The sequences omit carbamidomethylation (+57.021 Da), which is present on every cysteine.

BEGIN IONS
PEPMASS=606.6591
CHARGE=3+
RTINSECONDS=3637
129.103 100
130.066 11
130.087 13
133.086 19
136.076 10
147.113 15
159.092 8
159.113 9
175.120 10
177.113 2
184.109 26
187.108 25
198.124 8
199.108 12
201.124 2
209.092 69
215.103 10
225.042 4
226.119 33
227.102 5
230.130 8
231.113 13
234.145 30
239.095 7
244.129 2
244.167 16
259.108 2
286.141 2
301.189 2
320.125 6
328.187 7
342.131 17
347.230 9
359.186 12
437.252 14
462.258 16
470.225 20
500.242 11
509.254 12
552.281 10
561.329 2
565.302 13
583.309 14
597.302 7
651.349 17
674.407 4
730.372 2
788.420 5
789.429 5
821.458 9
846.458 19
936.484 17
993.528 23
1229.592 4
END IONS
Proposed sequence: NKPEDKLFGDLVDISK
Certainty: near certain, 99%
Runners-up: nothing close
Molecular formula: C81H132N20O27
Monoisotopic mass: 1816.9571 Da
Precursor error: -0.9 ppm
Cleavages seen: 10 of 15
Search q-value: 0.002
Precursor neutral mass: 1816.955 Da
Order taken from the database: N1-K2, P3-L7
Marked peaks: y1-18 = 129.103; y1-17 = 130.087; y1 = 147.113; b2-17 = 226.119; y2 = 234.145; int. GDL = 286.141; int. FGD = 320.125; int. DLV = 328.187; int. PED = 342.131; y3 = 347.230; y4 = 462.258; int. KPED = 470.225; y5 = 561.329; int. PEDKL = 583.309; y6 = 674.407; y14^2 = 788.420; y7 = 789.429; y8 = 846.458; y9 = 993.528

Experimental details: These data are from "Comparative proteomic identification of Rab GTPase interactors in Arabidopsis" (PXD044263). The specimen is from Arabidopsis thaliana. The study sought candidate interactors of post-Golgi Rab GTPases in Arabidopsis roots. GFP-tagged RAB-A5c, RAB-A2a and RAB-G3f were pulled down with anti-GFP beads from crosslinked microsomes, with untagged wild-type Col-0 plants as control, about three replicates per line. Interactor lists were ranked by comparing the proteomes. Sample conditions: strain: Col-0; material: roots; treatment: naphthyl acetic acid; dose: 5 µM; time: 3 days after treatment (17 days growth); medium: 0.3x Murashige and Skoog, 1% sucrose, liquid; extract: anti-GFP co-immunoprecipitation of crosslinked microsomes. Protein cleavage by trypsin. Acquisition instrument: Q Exactive.